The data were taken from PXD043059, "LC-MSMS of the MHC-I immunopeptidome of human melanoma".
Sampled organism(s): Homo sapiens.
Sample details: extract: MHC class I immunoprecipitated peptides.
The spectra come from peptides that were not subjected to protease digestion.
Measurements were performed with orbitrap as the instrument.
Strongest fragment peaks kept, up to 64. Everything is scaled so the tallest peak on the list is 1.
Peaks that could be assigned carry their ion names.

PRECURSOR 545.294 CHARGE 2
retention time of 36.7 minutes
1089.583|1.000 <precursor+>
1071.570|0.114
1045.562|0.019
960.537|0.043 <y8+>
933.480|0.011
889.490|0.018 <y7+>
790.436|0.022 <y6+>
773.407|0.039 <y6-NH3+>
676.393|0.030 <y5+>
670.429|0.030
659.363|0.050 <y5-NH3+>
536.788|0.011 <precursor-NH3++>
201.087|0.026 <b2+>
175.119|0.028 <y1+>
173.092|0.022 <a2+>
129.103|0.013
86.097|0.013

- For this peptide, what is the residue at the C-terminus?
  R = arginine.

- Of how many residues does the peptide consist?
  The peptide is 9 residues long.

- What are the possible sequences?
    EAVNPTRFR - secure

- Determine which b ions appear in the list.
  b2.